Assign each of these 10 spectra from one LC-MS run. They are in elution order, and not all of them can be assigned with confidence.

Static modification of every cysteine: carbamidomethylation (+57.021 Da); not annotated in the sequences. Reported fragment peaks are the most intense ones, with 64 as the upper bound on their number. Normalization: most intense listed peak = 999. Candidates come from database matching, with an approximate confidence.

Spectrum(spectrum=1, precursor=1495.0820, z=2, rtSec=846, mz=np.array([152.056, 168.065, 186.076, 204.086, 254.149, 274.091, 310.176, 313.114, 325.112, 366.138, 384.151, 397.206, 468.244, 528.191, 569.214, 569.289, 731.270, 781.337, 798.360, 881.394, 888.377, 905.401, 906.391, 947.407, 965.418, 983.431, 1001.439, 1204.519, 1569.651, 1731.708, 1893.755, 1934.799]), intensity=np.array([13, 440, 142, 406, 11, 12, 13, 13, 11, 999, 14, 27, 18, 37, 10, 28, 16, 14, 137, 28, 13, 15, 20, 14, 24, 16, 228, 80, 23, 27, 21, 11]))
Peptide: N[+2190.7932]DTASYK (strong)
Mods: an N-glycan of composition HexNAc6Hex6 on N1
Matched intensity: 90%
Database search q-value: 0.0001
Precursor neutral mass: 2988.149 Da
Order taken from the database: N1-D2, Y6-K7
Fragment ions: 310.176 (y2) | 397.206 (y3) | 468.244 (y4) | 569.289 (y5) | 313.114 (b3-18) | 384.151 (b4-18) | 168.065 (HexNAc-2H2O) | 186.076 (HexNAc-H2O) | 204.086 (HexNAc) | 366.138 (HexHexNAc) | 528.191 (Hex2HexNAc) | 798.360 (Y0) | 1001.439 (Y1) | 1204.519 (Y2)

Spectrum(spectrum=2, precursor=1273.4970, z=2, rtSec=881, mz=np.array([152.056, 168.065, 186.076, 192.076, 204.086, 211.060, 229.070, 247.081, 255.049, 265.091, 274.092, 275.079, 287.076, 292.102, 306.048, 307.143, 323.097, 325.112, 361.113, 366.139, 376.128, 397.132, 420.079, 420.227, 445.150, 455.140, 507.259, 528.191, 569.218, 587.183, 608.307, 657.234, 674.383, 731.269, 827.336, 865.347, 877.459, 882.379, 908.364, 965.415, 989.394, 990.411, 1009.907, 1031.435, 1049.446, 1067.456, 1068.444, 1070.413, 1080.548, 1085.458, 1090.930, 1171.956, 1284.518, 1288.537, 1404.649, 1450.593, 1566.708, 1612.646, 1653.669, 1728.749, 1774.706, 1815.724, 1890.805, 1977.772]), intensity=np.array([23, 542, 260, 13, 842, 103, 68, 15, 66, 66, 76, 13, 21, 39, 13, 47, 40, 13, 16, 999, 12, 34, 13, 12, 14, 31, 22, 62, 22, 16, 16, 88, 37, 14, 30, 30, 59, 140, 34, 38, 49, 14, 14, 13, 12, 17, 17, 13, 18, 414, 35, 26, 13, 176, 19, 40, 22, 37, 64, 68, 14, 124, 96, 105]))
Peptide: CNTSLCK, glycosylated (about 1664 Da of glycan, composition uncertain) (strong)
Precursor neutral mass: 2544.979 Da
Fragment ions: 307.143 (y2) | 420.227 (y3) | 507.259 (y4) | 608.307 (y5) | 275.079 (b2) | 376.128 (b3) | 445.150 (b4-18) | 168.065 (HexNAc-2H2O) | 186.076 (HexNAc-H2O) | 204.086 (HexNAc) | 366.139 (HexHexNAc) | 528.191 (Hex2HexNAc) | 882.379 (Y0) | 1085.458 (Y1) | 1288.537 (Y2) | 1450.593 (Y3) | 1612.646 (Y4) | 1774.706 (Y5)

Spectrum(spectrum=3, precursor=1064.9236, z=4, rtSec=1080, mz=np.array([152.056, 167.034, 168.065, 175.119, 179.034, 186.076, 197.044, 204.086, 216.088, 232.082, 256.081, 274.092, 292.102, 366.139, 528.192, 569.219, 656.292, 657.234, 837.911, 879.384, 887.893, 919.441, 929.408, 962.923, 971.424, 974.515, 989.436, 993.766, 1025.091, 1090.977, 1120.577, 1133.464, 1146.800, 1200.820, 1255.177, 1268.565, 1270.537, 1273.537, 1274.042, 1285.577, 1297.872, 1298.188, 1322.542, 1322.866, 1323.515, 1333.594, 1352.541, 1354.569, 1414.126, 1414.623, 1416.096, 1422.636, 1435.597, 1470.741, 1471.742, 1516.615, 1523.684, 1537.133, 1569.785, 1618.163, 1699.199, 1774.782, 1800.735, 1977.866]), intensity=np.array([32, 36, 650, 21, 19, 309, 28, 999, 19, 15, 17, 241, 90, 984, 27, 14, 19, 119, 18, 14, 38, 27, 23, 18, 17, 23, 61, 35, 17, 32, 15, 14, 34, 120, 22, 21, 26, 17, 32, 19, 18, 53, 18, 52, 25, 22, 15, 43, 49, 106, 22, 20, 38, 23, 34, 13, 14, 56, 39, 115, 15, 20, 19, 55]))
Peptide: N[+2481.8886]HTHGACLVECPSHR (strong)
Mods: an N-glycan of composition HexNAc6Hex6NeuAc1 on N1
Matched intensity: 72%
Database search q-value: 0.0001
Precursor neutral mass: 4255.665 Da
Order taken from the database: N1-H2, G5-E10, C11-H14
Fragment ions: 175.119 (y1) | 656.292 (y5) | 1285.577 (y11) | 1422.636 (y12) | 1523.684 (y13) | 168.065 (HexNAc-2H2O) | 186.076 (HexNAc-H2O) | 204.086 (HexNAc) | 274.092 (NeuAc-H2O) | 292.102 (NeuAc) | 366.139 (HexHexNAc) | 528.192 (Hex2HexNAc) | 657.234 (HexHexNAcNeuAc) | 887.893 (Y0(2+)) | 989.436 (Y1(2+)) | 1090.977 (Y2(2+)) | 1774.782 (Y0) | 1977.866 (Y1)

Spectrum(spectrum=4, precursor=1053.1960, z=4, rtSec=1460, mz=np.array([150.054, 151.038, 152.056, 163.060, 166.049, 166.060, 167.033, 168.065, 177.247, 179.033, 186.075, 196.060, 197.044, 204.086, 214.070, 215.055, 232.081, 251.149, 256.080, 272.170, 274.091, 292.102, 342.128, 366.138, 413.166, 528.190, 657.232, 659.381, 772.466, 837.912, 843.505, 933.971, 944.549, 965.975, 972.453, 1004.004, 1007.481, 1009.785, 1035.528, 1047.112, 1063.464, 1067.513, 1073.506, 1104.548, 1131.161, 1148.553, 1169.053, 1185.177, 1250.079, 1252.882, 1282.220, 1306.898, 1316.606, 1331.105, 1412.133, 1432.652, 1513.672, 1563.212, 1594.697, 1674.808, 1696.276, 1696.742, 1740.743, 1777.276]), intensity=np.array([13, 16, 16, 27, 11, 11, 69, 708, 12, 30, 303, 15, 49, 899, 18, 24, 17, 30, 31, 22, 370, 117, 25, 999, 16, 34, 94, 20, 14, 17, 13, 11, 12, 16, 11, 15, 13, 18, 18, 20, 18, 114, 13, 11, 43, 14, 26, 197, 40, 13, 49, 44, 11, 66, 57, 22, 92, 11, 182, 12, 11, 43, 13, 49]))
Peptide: IHM[+15.9949]DCSN[+2278.8092]LTALATSKPR (strong)
Mods: oxidation on M3 and an N-glycan of composition HexNAc5Hex6NeuAc1 on N7
Matched intensity: 76%
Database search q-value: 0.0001
Precursor neutral mass: 4208.755 Da
Order taken from the database: I1-H2, M3-L8, A12-K15, P16-R17
Fragment ions: 272.170 (y2) | 659.381 (y6) | 772.466 (y7) | 843.505 (y8) | 944.549 (y9) | 251.149 (b2) | 1513.672 (b14-18) | 168.065 (HexNAc-2H2O) | 186.075 (HexNAc-H2O) | 204.086 (HexNAc) | 274.091 (NeuAc-H2O) | 292.102 (NeuAc) | 366.138 (HexHexNAc) | 528.190 (Hex2HexNAc) | 657.232 (HexHexNAcNeuAc) | 965.975 (Y0(2+)) | 1067.513 (Y1(2+)) | 1169.053 (Y2(2+)) | 1250.079 (Y3(2+)) | 1331.105 (Y4(2+)) | 1412.133 (Y5(2+))

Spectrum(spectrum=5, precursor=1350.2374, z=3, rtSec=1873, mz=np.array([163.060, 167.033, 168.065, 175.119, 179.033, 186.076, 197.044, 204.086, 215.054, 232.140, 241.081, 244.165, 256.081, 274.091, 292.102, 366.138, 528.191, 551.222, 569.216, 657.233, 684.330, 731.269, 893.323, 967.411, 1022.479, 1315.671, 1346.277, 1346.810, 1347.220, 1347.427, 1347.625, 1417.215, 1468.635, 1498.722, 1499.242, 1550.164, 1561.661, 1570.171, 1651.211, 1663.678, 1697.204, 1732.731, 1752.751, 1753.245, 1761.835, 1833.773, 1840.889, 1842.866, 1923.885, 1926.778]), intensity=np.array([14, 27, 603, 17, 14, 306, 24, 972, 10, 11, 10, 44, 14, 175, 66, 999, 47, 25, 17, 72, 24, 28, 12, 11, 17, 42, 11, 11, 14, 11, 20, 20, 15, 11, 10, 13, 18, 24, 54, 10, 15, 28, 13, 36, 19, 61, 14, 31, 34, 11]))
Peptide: YLPVNSSLLTSDCSER carrying about 2206 Da of N-glycan of unsettled composition, taking the precursor as the M+2 isotope peak (strong)
Precursor neutral mass: 4047.690 Da
Fragment ions: 175.119 (y1) | 551.222 (y4) | 967.411 (y8) | 168.065 (HexNAc-2H2O) | 186.076 (HexNAc-H2O) | 204.086 (HexNAc) | 274.091 (NeuAc-H2O) | 292.102 (NeuAc) | 366.138 (HexHexNAc) | 528.191 (Hex2HexNAc) | 657.233 (HexHexNAcNeuAc) | 1022.479 (Y1(2+)) | 1840.889 (Y0)

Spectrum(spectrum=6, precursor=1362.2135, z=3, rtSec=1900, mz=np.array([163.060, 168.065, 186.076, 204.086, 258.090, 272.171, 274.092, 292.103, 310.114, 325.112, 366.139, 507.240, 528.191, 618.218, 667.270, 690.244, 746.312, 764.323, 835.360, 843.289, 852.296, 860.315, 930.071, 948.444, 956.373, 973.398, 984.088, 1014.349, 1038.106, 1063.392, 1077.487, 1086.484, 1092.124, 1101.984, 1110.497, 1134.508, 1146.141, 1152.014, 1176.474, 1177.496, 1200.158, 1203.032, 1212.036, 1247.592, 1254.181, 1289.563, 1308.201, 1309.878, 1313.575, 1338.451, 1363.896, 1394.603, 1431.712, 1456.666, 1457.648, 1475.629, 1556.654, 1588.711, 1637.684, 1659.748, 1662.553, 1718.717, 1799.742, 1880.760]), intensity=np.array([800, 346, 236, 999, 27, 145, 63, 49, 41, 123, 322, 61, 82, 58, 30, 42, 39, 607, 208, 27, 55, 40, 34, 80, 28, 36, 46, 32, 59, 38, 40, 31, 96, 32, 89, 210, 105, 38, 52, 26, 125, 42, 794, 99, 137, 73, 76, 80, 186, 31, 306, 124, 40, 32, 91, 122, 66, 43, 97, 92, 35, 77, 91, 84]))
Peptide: GDHNDSYALLGELAPCGSTDK plus an N-glycan near 1865 Da; its composition is open (strong)
Precursor neutral mass: 4083.619 Da
Fragment ions: 507.240 (y5) | 667.270 (y6) | 764.323 (y7) | 835.360 (y8) | 948.444 (y9) | 1077.487 (y10) | 1134.508 (y11) | 1247.592 (y12) | 1431.712 (y14) | 310.114 (b3) | 860.315 (b8) | 973.398 (b9) | 1086.484 (b10) | 1456.666 (b14) | 746.312 (y7-18) | 292.103 (b3-18) | 843.289 (b8-17) | 956.373 (b9-17) | 168.065 (HexNAc-2H2O) | 186.076 (HexNAc-H2O) | 204.086 (HexNAc) | 366.139 (HexHexNAc) | 528.191 (Hex2HexNAc) | 930.071 (Y3(3+)) | 984.088 (Y4(3+)) | 1038.106 (Y5(3+)) | 1110.497 (Y0(2+)) | 1212.036 (Y1(2+)) | 1313.575 (Y2(2+)) | 1394.603 (Y3(2+)) | 1475.629 (Y4(2+)) | 1556.654 (Y5(2+)) | 258.090 (PC internal) | 618.218 (PCGSTD internal)

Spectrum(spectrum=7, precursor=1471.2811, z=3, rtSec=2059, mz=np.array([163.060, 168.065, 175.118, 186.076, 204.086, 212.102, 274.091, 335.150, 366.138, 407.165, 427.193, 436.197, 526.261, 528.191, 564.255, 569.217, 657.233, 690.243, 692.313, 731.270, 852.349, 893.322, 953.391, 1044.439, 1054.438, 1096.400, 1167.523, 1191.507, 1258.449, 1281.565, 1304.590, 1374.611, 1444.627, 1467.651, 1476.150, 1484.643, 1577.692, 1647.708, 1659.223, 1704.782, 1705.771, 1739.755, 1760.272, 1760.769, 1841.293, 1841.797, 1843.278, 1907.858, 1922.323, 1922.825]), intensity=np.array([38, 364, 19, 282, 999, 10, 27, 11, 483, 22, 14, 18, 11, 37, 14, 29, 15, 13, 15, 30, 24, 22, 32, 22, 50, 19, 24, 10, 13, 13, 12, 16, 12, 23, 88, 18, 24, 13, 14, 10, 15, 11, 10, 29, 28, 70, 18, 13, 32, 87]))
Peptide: DVGSCPNSQVFLYN[+1663.6082]LTTCQQTCR (strong)
Mods: an N-glycan of composition HexNAc5Hex4 on N14
Matched intensity: 83%
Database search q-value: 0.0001
Precursor neutral mass: 4410.821 Da
Order taken from the database: D1-V10
Fragment ions: 175.118 (y1) | 335.150 (y2) | 436.197 (y3) | 564.255 (y4) | 692.313 (y5) | 852.349 (y6) | 953.391 (y7) | 1054.438 (y8) | 1167.523 (y9) | 1281.565 (y10) | 1444.627 (y11) | 1704.782 (y13) | 1044.439 (b10) | 1191.507 (b11) | 1304.590 (b12) | 1467.651 (b13) | 168.065 (HexNAc-2H2O) | 186.076 (HexNAc-H2O) | 204.086 (HexNAc) | 366.138 (HexHexNAc) | 528.191 (Hex2HexNAc) | 1374.611 (Y0(2+)) | 1476.150 (Y1(2+)) | 1577.692 (Y2(2+)) | 1739.755 (Y4(2+)) | 212.102 (PN internal) | 427.193 (PNSQ internal) | 526.261 (PNSQV internal) | 1705.771 (y13+i)

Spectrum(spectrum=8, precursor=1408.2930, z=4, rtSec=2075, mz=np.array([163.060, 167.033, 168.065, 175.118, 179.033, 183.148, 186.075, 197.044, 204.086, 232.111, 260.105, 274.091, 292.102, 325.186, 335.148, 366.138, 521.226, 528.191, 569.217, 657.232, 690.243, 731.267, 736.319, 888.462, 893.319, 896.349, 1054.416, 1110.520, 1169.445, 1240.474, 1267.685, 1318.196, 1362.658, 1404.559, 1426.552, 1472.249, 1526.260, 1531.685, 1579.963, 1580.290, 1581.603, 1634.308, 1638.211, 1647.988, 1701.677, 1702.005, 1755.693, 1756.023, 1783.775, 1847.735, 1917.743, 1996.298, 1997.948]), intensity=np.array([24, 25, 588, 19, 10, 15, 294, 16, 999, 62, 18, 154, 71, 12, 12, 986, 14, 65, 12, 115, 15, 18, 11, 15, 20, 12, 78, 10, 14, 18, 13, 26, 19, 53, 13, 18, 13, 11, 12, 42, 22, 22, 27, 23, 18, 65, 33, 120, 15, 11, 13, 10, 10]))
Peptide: unknown
Precursor neutral mass: 5629.143 Da

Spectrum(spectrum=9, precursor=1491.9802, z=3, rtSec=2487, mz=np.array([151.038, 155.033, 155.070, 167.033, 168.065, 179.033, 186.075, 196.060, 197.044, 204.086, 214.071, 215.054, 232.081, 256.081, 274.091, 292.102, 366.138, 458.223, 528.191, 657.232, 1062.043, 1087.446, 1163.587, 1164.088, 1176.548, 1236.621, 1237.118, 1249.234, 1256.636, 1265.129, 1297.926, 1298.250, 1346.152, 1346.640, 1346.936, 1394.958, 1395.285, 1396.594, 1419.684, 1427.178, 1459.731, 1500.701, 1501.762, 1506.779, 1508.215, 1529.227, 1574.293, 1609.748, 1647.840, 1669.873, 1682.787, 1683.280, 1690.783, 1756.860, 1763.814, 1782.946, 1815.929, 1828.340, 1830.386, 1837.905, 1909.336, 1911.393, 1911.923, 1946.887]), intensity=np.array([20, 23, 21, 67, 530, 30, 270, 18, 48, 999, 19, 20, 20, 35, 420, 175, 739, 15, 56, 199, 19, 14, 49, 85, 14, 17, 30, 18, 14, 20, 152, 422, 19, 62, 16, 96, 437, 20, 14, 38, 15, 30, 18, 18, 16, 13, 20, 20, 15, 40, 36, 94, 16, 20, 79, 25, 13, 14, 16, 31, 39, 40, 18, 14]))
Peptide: no confident match
Precursor neutral mass: 4472.919 Da

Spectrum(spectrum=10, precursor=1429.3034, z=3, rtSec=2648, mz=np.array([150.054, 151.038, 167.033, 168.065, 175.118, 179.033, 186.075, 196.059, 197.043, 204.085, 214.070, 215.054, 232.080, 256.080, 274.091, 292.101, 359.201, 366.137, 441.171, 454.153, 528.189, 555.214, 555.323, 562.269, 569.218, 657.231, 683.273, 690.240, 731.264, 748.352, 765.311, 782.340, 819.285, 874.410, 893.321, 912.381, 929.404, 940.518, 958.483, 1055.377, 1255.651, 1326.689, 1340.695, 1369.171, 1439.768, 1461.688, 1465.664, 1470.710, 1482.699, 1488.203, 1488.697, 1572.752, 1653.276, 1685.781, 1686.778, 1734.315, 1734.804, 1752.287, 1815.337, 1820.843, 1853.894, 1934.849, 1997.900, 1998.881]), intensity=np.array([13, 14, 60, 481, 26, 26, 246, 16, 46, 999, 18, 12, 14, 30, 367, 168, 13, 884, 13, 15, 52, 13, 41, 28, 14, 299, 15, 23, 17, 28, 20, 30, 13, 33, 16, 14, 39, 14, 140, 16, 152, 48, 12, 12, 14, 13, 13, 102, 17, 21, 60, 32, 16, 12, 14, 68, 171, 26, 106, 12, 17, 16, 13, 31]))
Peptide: NPNNDQVFPN[+1548.5448]GTLAPSIPIWGGSWR (strong)
Mods: an N-glycan of composition HexNAc3Hex4NeuAc1 on N10
Matched intensity: 86%
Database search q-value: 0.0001
Precursor neutral mass: 4284.888 Da
Order taken from the database: N1-D5, P9-T12, P15-I17, P18-I19, G21-W24
Fragment ions: 175.118 (y1) | 562.269 (y5) | 748.352 (y6) | 958.483 (y8) | 1255.651 (y11) | 1326.689 (y12) | 1439.768 (y13) | 555.214 (b5) | 683.273 (b6) | 782.340 (b7) | 929.404 (b8) | 1482.699 (b14) | 765.311 (b7-17) | 912.381 (b8-17) | 1465.664 (b14-17) | 168.065 (HexNAc-2H2O) | 186.075 (HexNAc-H2O) | 204.085 (HexNAc) | 274.091 (NeuAc-H2O) | 292.101 (NeuAc) | 366.137 (HexHexNAc) | 528.189 (Hex2HexNAc) | 657.231 (HexHexNAcNeuAc) | 1369.171 (Y0(2+)) | 1470.710 (Y1(2+)) | 1653.276 (Y3(2+)) | 1734.315 (Y4(2+)) | 1815.337 (Y5(2+)) | 441.171 (PNND internal) | 1734.804 (Y4(2+)+i)

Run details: Tissue samples come in paired C and N pieces from nine donors (G2–G10), possibly cancer and adjacent normal tissue. Plasma and RB samples were processed in triplicate with additional pretreatment variants (SMSC, RPR). Protease: trypsin. Fragment ions were generated by HCD.